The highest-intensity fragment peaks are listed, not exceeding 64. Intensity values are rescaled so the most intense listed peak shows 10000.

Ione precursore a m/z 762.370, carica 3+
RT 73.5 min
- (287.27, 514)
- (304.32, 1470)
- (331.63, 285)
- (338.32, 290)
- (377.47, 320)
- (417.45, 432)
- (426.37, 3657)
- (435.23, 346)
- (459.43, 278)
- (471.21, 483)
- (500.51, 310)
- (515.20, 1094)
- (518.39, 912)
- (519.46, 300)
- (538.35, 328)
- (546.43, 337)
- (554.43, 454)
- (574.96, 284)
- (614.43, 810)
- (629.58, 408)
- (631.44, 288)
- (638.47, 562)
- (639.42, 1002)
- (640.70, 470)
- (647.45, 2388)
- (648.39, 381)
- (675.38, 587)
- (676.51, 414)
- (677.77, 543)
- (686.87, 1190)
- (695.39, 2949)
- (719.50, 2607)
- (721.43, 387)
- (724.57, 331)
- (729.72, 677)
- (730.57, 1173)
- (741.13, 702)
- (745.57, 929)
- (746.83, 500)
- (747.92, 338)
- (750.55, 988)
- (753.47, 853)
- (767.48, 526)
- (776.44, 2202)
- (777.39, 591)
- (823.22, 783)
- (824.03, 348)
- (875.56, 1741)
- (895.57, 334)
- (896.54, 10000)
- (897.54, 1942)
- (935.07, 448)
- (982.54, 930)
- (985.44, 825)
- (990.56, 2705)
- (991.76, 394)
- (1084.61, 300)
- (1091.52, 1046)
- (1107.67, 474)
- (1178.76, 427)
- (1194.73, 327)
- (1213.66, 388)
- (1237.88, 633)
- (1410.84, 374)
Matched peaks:
b6 896.54
b2 426.37
y12 2+ 695.39
y8 990.56
y5 647.45
y6 776.44
b6 isotope 897.54
y7 875.56
y2 304.32
y9 1091.52
b10-H2O 2+ 639.42
b16-H2O 2+ 982.54
y4 518.39
y6 isotope 777.39
b4 638.47
b5 767.48
y2-NH3 287.27
b8 1107.67
b15 2+ 935.07
y3 417.45
y10 1178.76
b11 1410.84
y9 2+ 546.43
b9 1194.73
y4 isotope 519.46
Top hit: (tmt)-PVPDEEPNSTDVEETLER 99%
PTMs: a TMT 6/10/11-plex tag on the N-terminus
Formula: C93[13C]4H154N23[15N]O39
Bond coverage: 13 of 17
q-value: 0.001
Protein match: Tropomodulin-1 (Tmod1, P49813)
Protein positions: 172-189

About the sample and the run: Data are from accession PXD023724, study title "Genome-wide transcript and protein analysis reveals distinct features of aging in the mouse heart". Source species: Mus musculus. Whole hearts lysed in SDS buffer, reduced/alkylated, methanol/chloroform precipitated, Lys-C/trypsin digested, TMT 10-plex labelled, basic reversed-phase fractionated into 24 fractions, LC-MS/MS on Orbitrap Fusion. The peptides result from digestion with trypsin. Data were collected with CID fragmentation on Orbitrap Fusion. Fragment masses are of low resolution, good to about 0.5 m/z.